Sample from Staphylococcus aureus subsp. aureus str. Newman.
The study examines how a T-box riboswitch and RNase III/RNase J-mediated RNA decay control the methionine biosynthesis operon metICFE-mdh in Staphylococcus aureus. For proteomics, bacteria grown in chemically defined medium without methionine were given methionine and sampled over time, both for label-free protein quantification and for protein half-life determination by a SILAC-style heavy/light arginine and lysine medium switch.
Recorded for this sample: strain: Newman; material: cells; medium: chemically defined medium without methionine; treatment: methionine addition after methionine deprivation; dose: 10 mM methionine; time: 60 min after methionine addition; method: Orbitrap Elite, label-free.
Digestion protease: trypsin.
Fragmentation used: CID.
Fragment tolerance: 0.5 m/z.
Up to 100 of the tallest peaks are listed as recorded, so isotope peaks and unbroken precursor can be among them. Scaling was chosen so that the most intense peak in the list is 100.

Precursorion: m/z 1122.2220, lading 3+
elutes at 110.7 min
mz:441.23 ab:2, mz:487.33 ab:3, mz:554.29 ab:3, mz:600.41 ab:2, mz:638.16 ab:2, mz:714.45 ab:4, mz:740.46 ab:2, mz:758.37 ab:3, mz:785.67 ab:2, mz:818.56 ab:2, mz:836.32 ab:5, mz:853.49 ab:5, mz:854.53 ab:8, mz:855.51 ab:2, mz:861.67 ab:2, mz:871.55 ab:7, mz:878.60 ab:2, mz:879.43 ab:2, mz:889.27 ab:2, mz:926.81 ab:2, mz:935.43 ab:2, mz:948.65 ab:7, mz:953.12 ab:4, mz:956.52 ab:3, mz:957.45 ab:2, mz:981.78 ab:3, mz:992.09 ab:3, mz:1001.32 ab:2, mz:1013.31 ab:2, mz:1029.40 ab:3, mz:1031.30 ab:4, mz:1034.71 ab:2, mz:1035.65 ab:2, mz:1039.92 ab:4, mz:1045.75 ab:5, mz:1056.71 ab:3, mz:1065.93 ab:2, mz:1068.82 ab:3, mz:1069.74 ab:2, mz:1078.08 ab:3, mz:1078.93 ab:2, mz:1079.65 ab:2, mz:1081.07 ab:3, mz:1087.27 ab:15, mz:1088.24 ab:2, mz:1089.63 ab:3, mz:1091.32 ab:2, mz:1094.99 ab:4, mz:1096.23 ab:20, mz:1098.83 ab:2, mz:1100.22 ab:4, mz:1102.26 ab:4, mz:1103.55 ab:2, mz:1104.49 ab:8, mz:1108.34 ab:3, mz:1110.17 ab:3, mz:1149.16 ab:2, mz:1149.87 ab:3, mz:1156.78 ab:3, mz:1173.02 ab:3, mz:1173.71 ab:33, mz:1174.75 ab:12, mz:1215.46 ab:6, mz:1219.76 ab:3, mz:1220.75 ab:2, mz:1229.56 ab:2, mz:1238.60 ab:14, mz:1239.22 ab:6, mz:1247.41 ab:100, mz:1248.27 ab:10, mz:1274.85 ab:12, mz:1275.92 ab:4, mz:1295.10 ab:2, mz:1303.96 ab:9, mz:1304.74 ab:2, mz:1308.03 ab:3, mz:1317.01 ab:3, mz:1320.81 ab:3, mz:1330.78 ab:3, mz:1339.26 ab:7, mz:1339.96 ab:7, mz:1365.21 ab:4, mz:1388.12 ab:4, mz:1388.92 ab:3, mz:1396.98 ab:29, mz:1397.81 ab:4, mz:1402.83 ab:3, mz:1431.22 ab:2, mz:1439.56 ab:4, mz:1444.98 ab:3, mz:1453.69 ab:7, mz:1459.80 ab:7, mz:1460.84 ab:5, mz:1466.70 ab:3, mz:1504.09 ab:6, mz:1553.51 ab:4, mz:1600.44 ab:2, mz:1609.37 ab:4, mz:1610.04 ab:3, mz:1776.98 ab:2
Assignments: y4 487.33, y5 +I 600.41, y6 +N 714.45, y7 +F 861.67, y8 +S 948.65, y10 +PQ 1173.71, y11 +T 1274.85, y12 +Q 1402.83, y13 +G 1459.80, y21 2+ 1247.41, y22 2+ +I 1303.96, y23 2+ +A 1339.26, y24 2+ +D 1396.98, y26 2+ +TI 1504.09, b7 758.37, b8 +I 871.55, b13 1466.70, b15 +M[Oxidation]Y 1776.98, b16 2+ +Q 953.12, b19 2+ +GQT 1096.23, b28 2+ 1609.37, b5-H2O 554.29, b8-H2O 853.49, b19-H2O 2+ 1087.27, y21-H2O 2+ or y21-NH3 2+ 1238.60, y10 isotope 1174.75, y11 isotope 1275.92, y13 isotope 1460.84
Proposed sequence: DNQTIDAIPVRNEM[Oxidation]YQGQTPQSFNINLLK selected as M+1
Match confidence: 0.75
Alternative assignments: DDQTIDAIPVRNEM[Oxidation]YQGQTPQSFNINLLK, 0.15
More than one sequence is compatible with the scan.
Observed mass: 3363.644 Da (M+1 peak)